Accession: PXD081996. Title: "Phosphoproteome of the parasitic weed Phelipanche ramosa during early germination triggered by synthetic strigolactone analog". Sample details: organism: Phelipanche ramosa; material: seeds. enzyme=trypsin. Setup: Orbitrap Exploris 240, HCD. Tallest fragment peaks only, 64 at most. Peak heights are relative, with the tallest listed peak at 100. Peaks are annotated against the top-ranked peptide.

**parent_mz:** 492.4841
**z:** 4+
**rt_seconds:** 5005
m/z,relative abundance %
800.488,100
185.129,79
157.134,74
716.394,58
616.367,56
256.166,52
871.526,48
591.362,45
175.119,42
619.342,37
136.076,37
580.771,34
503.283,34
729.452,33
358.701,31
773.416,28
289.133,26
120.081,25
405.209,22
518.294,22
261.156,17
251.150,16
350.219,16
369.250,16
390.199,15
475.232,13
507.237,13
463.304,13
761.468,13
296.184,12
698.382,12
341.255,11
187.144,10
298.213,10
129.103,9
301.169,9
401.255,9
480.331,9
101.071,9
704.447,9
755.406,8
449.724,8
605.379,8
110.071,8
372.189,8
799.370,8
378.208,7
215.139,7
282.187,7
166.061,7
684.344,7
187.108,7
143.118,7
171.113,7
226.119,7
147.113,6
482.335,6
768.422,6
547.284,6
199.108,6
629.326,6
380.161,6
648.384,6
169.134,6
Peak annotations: [(175.12, "y1"), (547.28, "y4"), (684.34, "y5"), (799.37, "y6"), (449.72, "y7²⁺"), (507.24, "y8²⁺"), (580.77, "y9²⁺"), (110.07, "immonium H"), (120.08, "immonium F"), (136.08, "immonium Y")]
Possible peptides:
1) TGGLYDTVFDVDHDKER: 90%
Modified residues: none; Calculated mass: 1965.9068 Da; Mass error: +0.2 ppm; Bond coverage: 7 of 16; Measured neutral mass: 1965.907 Da; Order not shown by the fragments: T1-V8, D14-E16